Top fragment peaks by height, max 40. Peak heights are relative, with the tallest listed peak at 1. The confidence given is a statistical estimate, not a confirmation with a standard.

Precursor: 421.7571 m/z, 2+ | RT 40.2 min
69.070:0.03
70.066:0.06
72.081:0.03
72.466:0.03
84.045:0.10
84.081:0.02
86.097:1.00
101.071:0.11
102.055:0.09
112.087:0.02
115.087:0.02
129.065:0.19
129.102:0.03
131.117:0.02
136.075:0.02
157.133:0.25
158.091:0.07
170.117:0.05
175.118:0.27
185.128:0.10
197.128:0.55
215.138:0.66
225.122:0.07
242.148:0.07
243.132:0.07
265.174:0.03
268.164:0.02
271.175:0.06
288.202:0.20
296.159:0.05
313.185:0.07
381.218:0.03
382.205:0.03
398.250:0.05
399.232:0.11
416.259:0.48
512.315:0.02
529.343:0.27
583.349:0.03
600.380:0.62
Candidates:
1. EIALQLR, 0.65
2. ELALQLR, 0.30
The I/L forms fit the peaks equally well.
Fragment annotation, assuming the first: immonium E-H2O 84.045 | immonium L/I 86.097 | immonium Q 101.071 | a1 102.055 | immonium R-NH3 112.087 | internal IA-CO 157.133 | y1-NH3 158.091 | y1 175.118 | internal IA 185.128 | a2 215.138 | b2-H2O 225.122 | internal LQ 242.148 | b2 243.132 | y4++ 265.174 | y2-NH3 271.175 | y2 288.202 | b3-H2O 296.159 | internal ALQ 313.185 | y3-H2O 398.250 | y3-NH3 399.232 | y3 416.259 | y4-NH3 512.315 | y4 529.343 | y5-NH3 583.349 | y5 600.380

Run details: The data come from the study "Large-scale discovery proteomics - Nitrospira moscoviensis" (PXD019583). The analysed material came from Nitrospira moscoviensis. Recorded for this sample: run type: fraction series; strain: M-1; genome: NZ_CP011801.1; material: cells; medium: NOB mineral salts medium with nitrite; setting: membrane bioreactor, steady state; extract: soluble protein fraction, high pH reversed-phase fractionated; fraction: high pH fraction 3. Digested with trypsin. The instrument in this experiment was Q Exactive.